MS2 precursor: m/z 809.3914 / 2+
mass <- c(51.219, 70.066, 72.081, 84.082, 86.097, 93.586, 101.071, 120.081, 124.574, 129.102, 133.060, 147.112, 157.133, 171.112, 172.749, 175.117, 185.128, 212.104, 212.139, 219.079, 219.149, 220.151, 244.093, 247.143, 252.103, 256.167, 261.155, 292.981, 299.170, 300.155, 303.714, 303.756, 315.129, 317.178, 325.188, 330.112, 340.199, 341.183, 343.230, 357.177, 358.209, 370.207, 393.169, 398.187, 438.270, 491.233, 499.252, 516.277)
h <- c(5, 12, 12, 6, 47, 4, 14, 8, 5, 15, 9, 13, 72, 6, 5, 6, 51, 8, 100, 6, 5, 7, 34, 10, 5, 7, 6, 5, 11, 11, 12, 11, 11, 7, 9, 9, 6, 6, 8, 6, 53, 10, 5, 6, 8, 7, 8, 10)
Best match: AIDQAM[+15.9949]IDLDGTPNK 99%
Formula: C67H112N18O26S; Share of listed intensity explained: 57%; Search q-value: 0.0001; From protein: Enolase (eno, A0A3F3HFR4); Protein's organism: Fructobacillus tropaeoli
Assignments: 70.07 immonium P | 84.08 immonium K-NH3 | 86.10 immonium L/I | 101.07 immonium Q | 129.10 y1-H2O | 147.11 y1 | 157.13 a2 | 185.13 b2 | 212.10 int. PN | 219.08 int. AM[+15.9949] | 244.09 int. DQ | 261.16 y2 | 300.16 b3 | 315.13 int. DQA | 340.20 y3-H2O | 341.18 y3-NH3 | 357.18 int. IDQ | 358.21 y3 | 499.25 b5 | 516.28 y5

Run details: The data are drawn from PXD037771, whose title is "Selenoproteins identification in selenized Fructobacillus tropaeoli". Species sampled: Fructobacillus tropaeoli. Protease for the digest: trypsin. MS2 spectra: HCD, acquired on Q Exactive HF.